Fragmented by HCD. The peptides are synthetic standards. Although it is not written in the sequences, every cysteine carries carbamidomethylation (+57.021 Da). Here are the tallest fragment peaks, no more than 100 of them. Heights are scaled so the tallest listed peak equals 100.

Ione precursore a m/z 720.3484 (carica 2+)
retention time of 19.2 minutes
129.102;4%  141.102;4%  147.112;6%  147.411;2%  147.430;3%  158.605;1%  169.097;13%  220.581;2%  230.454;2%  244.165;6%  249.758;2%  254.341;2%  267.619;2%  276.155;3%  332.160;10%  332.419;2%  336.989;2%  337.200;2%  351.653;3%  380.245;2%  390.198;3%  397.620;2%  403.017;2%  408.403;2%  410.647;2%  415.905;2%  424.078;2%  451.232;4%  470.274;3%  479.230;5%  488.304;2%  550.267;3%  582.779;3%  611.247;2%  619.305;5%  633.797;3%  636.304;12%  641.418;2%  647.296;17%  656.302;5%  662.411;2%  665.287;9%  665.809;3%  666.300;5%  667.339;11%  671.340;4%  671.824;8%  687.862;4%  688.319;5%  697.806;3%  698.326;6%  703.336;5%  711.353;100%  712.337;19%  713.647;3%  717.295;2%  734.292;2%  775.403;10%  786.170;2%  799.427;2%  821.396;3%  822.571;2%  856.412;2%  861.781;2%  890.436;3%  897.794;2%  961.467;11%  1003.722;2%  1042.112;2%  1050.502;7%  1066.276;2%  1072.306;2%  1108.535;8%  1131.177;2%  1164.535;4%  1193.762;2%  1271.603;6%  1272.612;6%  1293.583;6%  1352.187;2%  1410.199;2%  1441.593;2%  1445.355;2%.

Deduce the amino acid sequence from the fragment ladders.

Neutral mass 1438.682 Da (precursor m/z 720.3484, 2+).

y fragments, read from the C-terminus, starting with one water and one proton (19.018):
y1 147.112: +128.094 = K
y2 276.155: +129.043 = E
y3 390.198: +114.043 = N
y5 619.305: +229.107 = a gap that could be Q + T
y6 775.403: +156.098 = R
y7 890.436: +115.033 = D
y8 961.467: +71.031 = A
y9 1108.535: +147.068 = F
y10 1271.603: +163.068 = Y
Interval from the last y ion to the full peptide (MH+): 168.09 = a gap that could be A + P

We read the b series from the N-terminus, starting from a proton (1.007):
b2 169.097: +168.090 = a gap that could be A + P
b3 332.160: +163.063 = Y
b4 479.230: +147.070 = F
b5 550.267: +71.037 = A
b6 665.287: +115.020 = D
b7 821.396: +156.109 = R
b9 1050.502: +229.106 = a gap that could be Q + T
b10 1164.535: +114.033 = N
b11 1293.583: +129.048 = E
From the final b ion to the whole peptide (MH+ minus water): 128.10 = K

Putting the steps together: [168.090 Da]YFADR[229.106 Da]NEK. This is not a full sequence.

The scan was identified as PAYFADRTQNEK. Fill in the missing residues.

168.090 = PA (calculated 168.090)
229.106 = TQ (calculated 229.106)
Its calculated mass is 1438.684 Da, and the precursor gives 1438.682.

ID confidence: secure
Interpreted peaks: y1-H2O = 129.102; a2 = 141.102; y1 = 147.112; b2 = 169.097; y2 = 276.155; b3 = 332.160; y3 = 390.198; a4 = 451.232; b4 = 479.230; b5 = 550.267; b10++ = 582.779; y5 = 619.305; y10++ = 636.304; b11++ = 647.296; b6 = 665.287; y11++ = 671.824; parent-H2O++ = 711.353; y6 = 775.403; b7 = 821.396; y7 = 890.436; y8 = 961.467; b9 = 1050.502; y9 = 1108.535; b10 = 1164.535; y10 = 1271.603; y10 M+1 = 1272.612; b11 = 1293.583